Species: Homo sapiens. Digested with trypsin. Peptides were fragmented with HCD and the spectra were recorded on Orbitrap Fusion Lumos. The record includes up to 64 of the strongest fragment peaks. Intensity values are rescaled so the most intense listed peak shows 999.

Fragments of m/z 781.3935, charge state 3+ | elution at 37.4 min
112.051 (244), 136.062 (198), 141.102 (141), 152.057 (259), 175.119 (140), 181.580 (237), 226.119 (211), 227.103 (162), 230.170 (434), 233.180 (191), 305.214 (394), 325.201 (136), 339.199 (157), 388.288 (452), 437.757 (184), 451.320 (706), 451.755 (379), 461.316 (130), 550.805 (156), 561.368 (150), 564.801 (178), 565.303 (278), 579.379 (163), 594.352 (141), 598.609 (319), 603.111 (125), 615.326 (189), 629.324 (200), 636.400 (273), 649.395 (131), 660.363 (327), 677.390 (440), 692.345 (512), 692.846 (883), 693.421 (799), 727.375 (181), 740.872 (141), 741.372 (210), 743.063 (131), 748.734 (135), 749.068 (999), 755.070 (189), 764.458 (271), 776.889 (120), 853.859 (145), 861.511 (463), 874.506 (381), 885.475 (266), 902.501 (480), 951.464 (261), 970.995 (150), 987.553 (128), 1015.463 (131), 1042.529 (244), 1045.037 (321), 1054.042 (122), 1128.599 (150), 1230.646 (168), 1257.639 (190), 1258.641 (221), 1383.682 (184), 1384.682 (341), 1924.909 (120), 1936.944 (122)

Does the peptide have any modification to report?
Yes, the peptide has a TMTpro tag on the N-terminus, phosphorylation on S10 and a TMTpro tag on K16.

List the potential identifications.
[TMTpro]-RSEPQPEEGS[Phospho]PAGGQK[TMTpro]
Confidence: 99%
Alternative assignments: none found

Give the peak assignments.
226.119,int PQ
227.103,int EP
305.214,intact tag
339.199,b3²⁺
451.320,y1
451.755,b5²⁺
461.316,b1
561.368,y2-H2O
564.801,b7²⁺
579.379,y2
629.324,b8²⁺
636.400,y3
649.395,a3
660.363,b3-NH3
677.390,b3
692.345,b10-H3PO4²⁺
693.421,y4
740.872,b11-H3PO4²⁺
741.372,b11-H3PO4²⁺ M+1
748.734,parent-H3PO4³⁺
764.458,y5
861.511,y6
874.506,a5
885.475,b5-NH3
902.501,b5
987.553,y8-H3PO4
1128.599,b7
1257.639,b8
1258.641,b8 M+1
1383.682,b10-H3PO4

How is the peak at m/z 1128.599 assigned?
m/z 1128.599 = b7; the first 7 residues (RSEPQPE), charge 1+.

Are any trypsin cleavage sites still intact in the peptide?
1 (after R1).